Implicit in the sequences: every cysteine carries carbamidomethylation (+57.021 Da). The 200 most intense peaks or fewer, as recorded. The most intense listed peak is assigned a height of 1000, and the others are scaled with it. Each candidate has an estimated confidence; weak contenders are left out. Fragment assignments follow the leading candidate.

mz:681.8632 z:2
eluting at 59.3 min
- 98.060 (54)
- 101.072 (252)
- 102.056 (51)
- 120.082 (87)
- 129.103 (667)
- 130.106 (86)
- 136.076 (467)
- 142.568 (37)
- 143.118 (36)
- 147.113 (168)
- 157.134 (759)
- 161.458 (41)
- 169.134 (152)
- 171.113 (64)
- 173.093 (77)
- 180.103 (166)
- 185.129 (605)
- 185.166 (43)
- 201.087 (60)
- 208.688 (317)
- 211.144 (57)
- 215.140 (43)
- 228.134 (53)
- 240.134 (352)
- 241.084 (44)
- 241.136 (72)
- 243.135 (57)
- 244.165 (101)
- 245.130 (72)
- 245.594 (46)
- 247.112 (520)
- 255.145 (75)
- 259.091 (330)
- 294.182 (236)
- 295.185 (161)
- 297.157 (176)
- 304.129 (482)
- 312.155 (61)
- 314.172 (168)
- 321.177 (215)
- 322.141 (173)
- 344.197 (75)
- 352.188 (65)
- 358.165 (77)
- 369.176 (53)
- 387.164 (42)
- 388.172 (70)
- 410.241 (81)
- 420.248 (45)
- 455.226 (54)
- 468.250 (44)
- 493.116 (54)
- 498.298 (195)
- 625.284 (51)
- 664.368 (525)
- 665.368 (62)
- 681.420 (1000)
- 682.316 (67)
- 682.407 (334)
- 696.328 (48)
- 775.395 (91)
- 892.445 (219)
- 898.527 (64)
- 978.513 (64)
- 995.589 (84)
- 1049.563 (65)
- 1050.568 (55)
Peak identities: y1 (147.11) | y3 (321.18) | y4 (420.25) | y6 (664.37) | y10 (1049.56) | b2 (185.13) | b3 (314.17) | y1-H2O (129.10) | y7-NH3 (775.40) | a2 (157.13) | PFV internal (344.20) | imm(Q) (101.07) | imm(E) (102.06) | imm(F) (120.08) | y1-H2O+i (130.11) | y6+i (665.37) | y10+i (1050.57)
Suggested sequence: ALEASVQPFVSSK - 0.99
Formula: C61H99N15O20; Precursor error: -5.3 ppm; Bond coverage: 6 of 12; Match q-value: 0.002; Species: Felis catus

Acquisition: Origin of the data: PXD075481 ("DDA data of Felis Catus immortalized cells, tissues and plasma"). Sample: Felis catus. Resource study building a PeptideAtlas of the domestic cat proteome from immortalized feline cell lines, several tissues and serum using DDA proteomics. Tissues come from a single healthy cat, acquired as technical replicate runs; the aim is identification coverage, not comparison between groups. Sample conditions: material: brain tissue; health: healthy. Digestion enzyme: trypsin. Data were collected with HCD fragmentation on Q Exactive HF.